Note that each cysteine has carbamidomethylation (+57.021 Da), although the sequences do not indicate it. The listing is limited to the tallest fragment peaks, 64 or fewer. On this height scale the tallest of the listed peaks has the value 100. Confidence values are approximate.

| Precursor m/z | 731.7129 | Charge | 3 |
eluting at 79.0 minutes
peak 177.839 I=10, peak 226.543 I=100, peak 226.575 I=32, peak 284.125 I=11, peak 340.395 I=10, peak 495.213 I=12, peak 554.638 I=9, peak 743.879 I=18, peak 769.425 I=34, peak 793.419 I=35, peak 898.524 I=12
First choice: [-17.0265]-QTAGPGLVMTEVEKPTELGPR
Confidence: 90%
Modifications: cyclisation to pyroglutamate on the N-terminus | Chemical formula: C95H157N25O32S | Monoisotopic mass: 2192.1147 Da | Cleavages seen: 5 of 20 | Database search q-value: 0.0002 | Measured neutral mass: 2192.117 Da
Peak assignments: {"769.425": "y7", "743.879": "y13^2", "793.419": "y14^2", "284.125": "b3", "495.213": "b6"}

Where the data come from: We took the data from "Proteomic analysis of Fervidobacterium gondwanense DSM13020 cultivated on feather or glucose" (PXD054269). Sample source (organism): Fervidobacterium gondwanense DSM 13020. The proteins underwent trypsin digestion. These spectra were measured on Orbitrap Exploris 480.